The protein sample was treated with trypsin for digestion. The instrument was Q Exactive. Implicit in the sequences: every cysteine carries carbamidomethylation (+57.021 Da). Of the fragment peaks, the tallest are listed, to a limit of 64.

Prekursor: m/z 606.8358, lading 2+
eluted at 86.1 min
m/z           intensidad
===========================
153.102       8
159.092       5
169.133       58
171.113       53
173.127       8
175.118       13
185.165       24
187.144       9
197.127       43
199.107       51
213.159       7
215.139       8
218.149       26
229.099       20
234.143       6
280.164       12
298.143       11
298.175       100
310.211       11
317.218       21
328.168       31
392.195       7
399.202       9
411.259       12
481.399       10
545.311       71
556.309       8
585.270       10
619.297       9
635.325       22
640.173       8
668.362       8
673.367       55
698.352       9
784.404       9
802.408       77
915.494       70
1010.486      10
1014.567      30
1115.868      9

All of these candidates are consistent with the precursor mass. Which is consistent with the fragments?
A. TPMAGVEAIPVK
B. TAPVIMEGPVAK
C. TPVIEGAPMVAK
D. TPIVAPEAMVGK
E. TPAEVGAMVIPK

C, TPVIEGAPMVAK. The matched b and y ions number 3 for A, 3 for B, 12 for C, 5 for D and 3 for E.

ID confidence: 99%
Peak labels:
int(PV-CO): 169.133
a2: 171.113
int(VI-CO): 185.165
int(PV): 197.127
b2: 199.107
int(VI): 213.159
y2: 218.149
int(PM): 229.099
b3-H2O: 280.164
b3: 298.175
int(PVI): 310.211
y3: 317.218
int(PMV): 328.168
int(APMV): 399.202
b4: 411.259
y5: 545.311
y11++: 556.309
b7: 668.362
y7: 673.367
y8-H2O: 784.404
y8: 802.408
y9: 915.494
y10: 1014.567